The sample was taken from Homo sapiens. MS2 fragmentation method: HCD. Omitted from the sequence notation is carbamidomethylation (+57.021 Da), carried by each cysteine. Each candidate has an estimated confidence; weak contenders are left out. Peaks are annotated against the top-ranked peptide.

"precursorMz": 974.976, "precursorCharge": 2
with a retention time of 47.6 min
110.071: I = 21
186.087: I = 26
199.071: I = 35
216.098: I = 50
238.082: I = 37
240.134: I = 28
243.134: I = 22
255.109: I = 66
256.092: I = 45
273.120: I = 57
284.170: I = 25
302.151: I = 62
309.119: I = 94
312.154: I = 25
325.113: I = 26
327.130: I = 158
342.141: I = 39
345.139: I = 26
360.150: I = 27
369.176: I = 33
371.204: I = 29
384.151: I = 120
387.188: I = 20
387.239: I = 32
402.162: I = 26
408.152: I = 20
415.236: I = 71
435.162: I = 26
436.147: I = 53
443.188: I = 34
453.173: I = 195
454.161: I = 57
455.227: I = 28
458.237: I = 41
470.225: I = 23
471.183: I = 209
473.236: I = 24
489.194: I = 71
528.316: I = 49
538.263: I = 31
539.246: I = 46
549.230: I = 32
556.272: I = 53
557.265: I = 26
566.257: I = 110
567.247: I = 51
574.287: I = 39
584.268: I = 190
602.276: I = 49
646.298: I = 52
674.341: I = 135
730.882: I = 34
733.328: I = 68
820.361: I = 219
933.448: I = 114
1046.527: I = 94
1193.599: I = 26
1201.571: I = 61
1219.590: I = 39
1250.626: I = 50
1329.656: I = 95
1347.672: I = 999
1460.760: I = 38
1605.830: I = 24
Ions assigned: 284.170 -> y2 +HK; 371.204 -> y3 +S; 458.237 -> y4 +S; 646.298 -> y6 +GM; 733.328 -> y7 +S; 820.361 -> y8 +S; 933.448 -> y9 +I; 1046.527 -> y10 +L; 1193.599 -> y11 +F; 1250.626 -> y12 +G; 1347.672 -> y13 +P; 674.341 -> y13++; 1460.760 -> y14 +I; 730.882 -> y14++; 345.139 -> b3 +ESQ; 402.162 -> b4 +G; 489.194 -> b5 +S; 602.276 -> b6 +I; 1329.656 -> y13-H2O; 199.071 -> b2-H2O; 327.130 -> b3-H2O; 384.151 -> b4-H2O; 471.183 -> b5-H2O; 584.268 -> b6-H2O; 574.287 -> a6; 186.087 -> int QG; 216.098 -> int SQ; 255.109 -> int SQG-H2O; 273.120 -> int SQG; 302.151 -> int PGF; 360.150 -> int SQGS; 415.236 -> int IPGF; 528.316 -> int PGFLI; 110.071 -> imm H
Interpretation: ESQGSIPGFLISSGMSSHK
Est. probability: 0.99
PTMs: none; Calculated monoisotopic mass: 1947.9360 Da; Backbone bonds with an ion: 14 of 18; Protein: Transcription initiation factor TFIID subunit 7-like (TAF7L, Q5H9L4); Organism: Homo sapiens; Observed mass: 1947.937 Da; Order not shown by the fragments: E1-Q3, G14-M15, H18-K19